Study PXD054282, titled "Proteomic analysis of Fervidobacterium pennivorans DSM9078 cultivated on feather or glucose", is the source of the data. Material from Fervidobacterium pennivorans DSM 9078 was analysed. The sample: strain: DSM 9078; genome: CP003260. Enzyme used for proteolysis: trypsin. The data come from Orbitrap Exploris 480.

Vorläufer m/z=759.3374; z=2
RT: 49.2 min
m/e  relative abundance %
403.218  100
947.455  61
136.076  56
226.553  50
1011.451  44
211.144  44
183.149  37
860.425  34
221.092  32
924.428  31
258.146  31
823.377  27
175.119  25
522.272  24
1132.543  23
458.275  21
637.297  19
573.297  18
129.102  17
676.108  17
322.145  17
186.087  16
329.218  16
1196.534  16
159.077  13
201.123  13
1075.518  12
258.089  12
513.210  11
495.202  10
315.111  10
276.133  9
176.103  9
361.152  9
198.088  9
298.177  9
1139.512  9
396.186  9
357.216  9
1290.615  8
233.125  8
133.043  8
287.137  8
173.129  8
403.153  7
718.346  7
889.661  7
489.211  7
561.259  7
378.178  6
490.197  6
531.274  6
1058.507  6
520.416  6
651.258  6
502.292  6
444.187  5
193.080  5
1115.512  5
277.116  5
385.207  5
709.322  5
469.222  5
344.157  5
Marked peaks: 175.119 y1; 522.272 y4; 637.297 y5; 823.377 y6; 924.428 y7; 1011.451 y8; 1139.512 y9; 221.092 b2; 322.145 b3; 1196.534 b11; 458.275 y4-CH4SO; 573.297 y5-CH4SO; 860.425 y7-CH4SO; 947.455 y8-CH4SO; 1075.518 y9-CH4SO; 561.259 y9-H2O++; 1132.543 y10-CH4SO; 1290.615 y12-CH4SO; 361.152 b4-H2O; 489.211 b5-H2O; 490.197 b5-NH3; 287.137 internal TGQ; 344.157 internal GTGQ; 136.076 imm Y
Assignment: YGTGQSTWDSIM(+15.99)R
Assignment confidence: 0.99
Not ruled out: none close
Modified residues: oxidation on M12
Error: -0.9 ppm
Backbone bonds with an ion: 10 of 12
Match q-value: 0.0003
Neutral mass: 1516.660 Da
Order not fixed by the main ion series: Y1-G2, S10-I11